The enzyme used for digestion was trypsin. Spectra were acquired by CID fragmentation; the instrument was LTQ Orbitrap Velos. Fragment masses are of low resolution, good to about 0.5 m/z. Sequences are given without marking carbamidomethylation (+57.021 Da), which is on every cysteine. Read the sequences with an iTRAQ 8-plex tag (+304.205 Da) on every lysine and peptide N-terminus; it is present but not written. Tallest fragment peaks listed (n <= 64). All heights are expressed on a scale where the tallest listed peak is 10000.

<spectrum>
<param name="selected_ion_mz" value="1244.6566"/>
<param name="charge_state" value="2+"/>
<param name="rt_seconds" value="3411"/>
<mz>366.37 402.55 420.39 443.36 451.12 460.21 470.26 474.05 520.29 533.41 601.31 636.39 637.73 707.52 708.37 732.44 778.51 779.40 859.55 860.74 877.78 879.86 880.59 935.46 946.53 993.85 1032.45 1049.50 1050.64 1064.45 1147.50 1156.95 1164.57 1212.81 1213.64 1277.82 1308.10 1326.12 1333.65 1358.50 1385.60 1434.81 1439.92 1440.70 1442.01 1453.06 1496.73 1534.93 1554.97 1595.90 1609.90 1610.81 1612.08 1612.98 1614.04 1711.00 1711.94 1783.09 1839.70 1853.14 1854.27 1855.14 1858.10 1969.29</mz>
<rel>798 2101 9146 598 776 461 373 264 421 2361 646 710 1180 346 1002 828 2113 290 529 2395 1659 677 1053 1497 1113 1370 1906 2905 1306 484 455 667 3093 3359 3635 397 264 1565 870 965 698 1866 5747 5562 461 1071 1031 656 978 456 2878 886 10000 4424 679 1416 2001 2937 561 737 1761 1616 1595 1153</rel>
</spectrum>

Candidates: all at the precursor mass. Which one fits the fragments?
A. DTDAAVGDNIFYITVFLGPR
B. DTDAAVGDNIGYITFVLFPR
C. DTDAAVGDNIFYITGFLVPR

B, DTDAAVGDNIGYITFVLFPR. Count of matched b and y ions: 13 for A, 18 for B and 14 for C.

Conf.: 99%
Explained peaks: b1 420.39, b3 636.39, b4 707.52, b5 or y6 778.51, b6-18 859.55, b6 877.78, b8 1049.50, b8 13C 1050.64, y10 1212.81, b11 1333.65, y12 1439.92, b12 1496.73, y13 1554.97, b13 1609.90, b13 13C 1610.81, y14 1612.08, y14 13C 1612.98, y15 or b14 1711.00, y17 1853.14, b15 1858.10